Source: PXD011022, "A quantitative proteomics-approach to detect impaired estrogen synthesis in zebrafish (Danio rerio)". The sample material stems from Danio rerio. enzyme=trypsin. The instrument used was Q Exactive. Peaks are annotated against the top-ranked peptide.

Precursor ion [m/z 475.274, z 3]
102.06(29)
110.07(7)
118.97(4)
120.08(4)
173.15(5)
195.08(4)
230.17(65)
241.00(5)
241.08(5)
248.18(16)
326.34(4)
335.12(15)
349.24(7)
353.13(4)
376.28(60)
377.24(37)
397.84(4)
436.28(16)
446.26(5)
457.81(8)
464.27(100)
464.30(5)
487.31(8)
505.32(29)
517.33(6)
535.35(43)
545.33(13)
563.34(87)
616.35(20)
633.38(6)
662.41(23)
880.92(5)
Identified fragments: Imm-E = 102.06 | Imm-F = 120.08 | cleaved tag = 230.17 | a1 = 349.24 | y1 = 376.28 | b1 = 377.24 | a2 = 436.28 | b2-H2O = 446.26 | b2 = 464.27 | y2-H2O = 487.31 | y2 = 505.32 | a3 = 535.35 | b3-H2O = 545.33 | b3 = 563.34 | y3-NH3 = 616.35 | y3 = 633.38 | b4 = 662.41
Proposed peptide: [+229.1629]-FSVVEQEK[+229.1629], near certain
Modified residues: a TMT 6/10/11-plex tag on the N-terminus and a TMT 6/10/11-plex tag on K8 | Calculated mass: 1422.8124 Da | Explained intensity: 85% | Bonds covered: 7 of 7 | Species: Danio rerio | Observed mass: 1422.800 Da | Residues whose order the peaks leave open: none